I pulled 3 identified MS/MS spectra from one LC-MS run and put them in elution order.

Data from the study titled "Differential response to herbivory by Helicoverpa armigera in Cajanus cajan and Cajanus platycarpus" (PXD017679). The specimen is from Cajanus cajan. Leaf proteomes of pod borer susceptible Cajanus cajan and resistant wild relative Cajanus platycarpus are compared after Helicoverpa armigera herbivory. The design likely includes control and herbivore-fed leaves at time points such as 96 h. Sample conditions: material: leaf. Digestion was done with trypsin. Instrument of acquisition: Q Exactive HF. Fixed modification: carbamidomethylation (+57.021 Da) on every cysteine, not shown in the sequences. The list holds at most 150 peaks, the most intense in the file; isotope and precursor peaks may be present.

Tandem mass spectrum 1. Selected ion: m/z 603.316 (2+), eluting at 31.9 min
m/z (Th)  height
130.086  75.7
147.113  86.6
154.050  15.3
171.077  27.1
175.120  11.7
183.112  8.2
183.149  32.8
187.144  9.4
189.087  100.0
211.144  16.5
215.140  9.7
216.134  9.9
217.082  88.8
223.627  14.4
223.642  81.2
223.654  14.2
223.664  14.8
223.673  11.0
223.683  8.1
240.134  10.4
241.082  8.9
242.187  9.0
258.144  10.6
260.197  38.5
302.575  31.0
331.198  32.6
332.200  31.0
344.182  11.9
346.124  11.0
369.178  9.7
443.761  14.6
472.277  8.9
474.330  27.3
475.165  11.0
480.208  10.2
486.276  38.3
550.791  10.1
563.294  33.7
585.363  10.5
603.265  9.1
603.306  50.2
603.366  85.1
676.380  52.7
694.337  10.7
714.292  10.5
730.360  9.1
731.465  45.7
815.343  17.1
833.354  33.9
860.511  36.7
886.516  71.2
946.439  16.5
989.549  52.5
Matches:
1. SEEEKETLLK (0.99)
Calculated mass: 1204.6187 Da
Explained intensity: 52%
Bond coverage: 7 of 9
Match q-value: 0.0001
Peak identities: [(130.086, "y1-NH3+"), (147.113, "y1+"), (187.144, "int TL-CO"), (189.087, "a2+"), (215.140, "int TL"), (217.082, "b2+"), (240.134, "int EK-H2O"), (242.187, "y2-H2O+"), (258.144, "int EK"), (260.197, "y2+"), (344.182, "int ETL"), (346.124, "b3+"), (472.277, "int KETL"), (474.330, "y4+"), (475.165, "b4+"), (486.276, "y8-H2O++"), (550.791, "y9-H2O++"), (585.363, "y5-H2O+"), (714.292, "b6-H2O+"), (731.465, "y6+"), (815.343, "b7-H2O+"), (833.354, "b7+"), (860.511, "y7+"), (946.439, "b8+"), (989.549, "y8+")]

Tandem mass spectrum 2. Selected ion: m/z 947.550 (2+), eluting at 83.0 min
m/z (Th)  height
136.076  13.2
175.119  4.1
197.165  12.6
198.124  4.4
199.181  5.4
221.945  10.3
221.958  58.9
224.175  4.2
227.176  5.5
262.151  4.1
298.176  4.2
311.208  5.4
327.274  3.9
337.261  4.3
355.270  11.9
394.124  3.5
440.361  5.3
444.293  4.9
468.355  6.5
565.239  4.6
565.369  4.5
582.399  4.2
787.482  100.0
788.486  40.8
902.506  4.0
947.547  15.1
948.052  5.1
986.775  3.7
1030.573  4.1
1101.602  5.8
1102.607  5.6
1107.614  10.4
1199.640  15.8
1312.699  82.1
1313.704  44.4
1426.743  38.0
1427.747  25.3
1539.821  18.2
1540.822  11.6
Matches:
1. KILINPNAQDPFVLGVR (0.99)
Calculated mass: 1893.0836 Da
Explained intensity: 77%
Bond coverage: 9 of 16
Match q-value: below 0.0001
Peak identities: [(175.119, "y1+"), (199.181, "int IL-CO"), (224.175, "b2-H2O+"), (227.176, "int IL"), (327.274, "a3+"), (337.261, "b3-H2O+"), (355.270, "b3+"), (440.361, "a4+"), (444.293, "y4+"), (468.355, "b4+"), (565.369, "b5-NH3+"), (582.399, "b5+"), (787.482, "y7+"), (788.486, "y7+ 13C"), (902.506, "y8+"), (947.547, "precursor++"), (948.052, "precursor++ 13C"), (1030.573, "y9+"), (1101.602, "y10+"), (1102.607, "y10+ 13C"), (1107.614, "b10+"), (1312.699, "y12+"), (1313.704, "y12+ 13C"), (1426.743, "y13+"), (1427.747, "y13+ 13C"), (1539.821, "y14+"), (1540.822, "y14+ 13C")]

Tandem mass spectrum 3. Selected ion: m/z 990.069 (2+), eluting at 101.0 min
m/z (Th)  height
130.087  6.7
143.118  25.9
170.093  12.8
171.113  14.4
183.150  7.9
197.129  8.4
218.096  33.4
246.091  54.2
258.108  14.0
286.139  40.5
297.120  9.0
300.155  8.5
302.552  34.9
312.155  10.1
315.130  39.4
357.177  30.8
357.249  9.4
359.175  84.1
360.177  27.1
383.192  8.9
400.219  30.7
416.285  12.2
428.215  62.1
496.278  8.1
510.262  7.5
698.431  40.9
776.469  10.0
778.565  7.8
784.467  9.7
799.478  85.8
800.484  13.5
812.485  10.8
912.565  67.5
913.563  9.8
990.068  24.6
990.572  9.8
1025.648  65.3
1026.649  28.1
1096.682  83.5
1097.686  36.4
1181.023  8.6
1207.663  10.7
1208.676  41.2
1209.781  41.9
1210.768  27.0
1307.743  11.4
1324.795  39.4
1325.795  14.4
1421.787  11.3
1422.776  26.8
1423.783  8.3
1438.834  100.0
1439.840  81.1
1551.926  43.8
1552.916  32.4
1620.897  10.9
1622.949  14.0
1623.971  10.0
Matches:
1. GLDAAINDLALITGQRPIK (0.99)
Calculated mass: 1978.1211 Da
Explained intensity: 64%
Bond coverage: 12 of 18
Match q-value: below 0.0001
Peak identities: [(130.087, "y1-NH3+"), (143.118, "a2+"), (171.113, "b2+"), (258.108, "int DAA"), (286.139, "b3+"), (300.155, "int LDA"), (357.177, "b4+"), (357.249, "y3+"), (400.219, "a5+"), (428.215, "b5+"), (698.431, "y6+"), (776.469, "y14++"), (799.478, "y7+"), (800.484, "y7+ 13C"), (912.565, "y8+"), (913.563, "y8+ 13C"), (990.068, "precursor++"), (990.572, "precursor++ 13C"), (1025.648, "y9+"), (1026.649, "y9+ 13C"), (1096.682, "y10+"), (1097.686, "y10+ 13C"), (1324.795, "y12+"), (1325.795, "y12+ 13C"), (1438.834, "y13+"), (1439.840, "y13+ 13C"), (1551.926, "y14+"), (1552.916, "y14+ 13C"), (1622.949, "y15+")]